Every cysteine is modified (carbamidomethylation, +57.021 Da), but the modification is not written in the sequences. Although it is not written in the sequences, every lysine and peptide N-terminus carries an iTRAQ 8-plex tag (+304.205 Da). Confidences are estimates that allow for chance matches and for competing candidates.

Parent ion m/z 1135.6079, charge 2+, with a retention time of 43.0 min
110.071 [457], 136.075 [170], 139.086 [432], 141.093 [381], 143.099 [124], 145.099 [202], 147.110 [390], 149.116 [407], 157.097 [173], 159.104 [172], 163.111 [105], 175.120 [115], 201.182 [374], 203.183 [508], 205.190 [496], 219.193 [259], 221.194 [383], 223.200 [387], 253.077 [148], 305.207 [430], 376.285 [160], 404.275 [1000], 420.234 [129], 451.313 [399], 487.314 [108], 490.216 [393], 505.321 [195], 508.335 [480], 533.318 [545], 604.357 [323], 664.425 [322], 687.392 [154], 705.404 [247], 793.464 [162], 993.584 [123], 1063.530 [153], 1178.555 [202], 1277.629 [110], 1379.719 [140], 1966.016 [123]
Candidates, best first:
1. VEATWGN[+0.9840]DVTVEGVGK (near certain)
Mods: deamidation on N7
Theoretical neutral mass: 2269.2052 Da
Matched intensity: 42%
Bonds covered: 12 of 15
From protein: Uncharacterized protein (C7M84_002114, A0A3R7PWD6)
Species: Penaeus vannamei
Residues the ladder does not order: G6-N7, T10-V11, G13-V14
Matched peaks:
157.10 internal GV
376.29 a1
404.28 b1
451.31 y1
505.32 a2
508.34 y2
533.32 b2
604.36 b3
664.43 y4
687.39 b4-H2O
705.40 b4
793.46 y5
993.58 y7
1063.53 b7
1178.56 b8
1277.63 b9
1379.72 y11

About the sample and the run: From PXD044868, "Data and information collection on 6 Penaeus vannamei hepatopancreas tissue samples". Sample species: Penaeus vannamei. Recorded for this sample: material: hepatopancreas; treatment: white spot syndrome virus infection; time: 12 h post infection. Digestion enzyme: trypsin. Instrument = Q Exactive HF.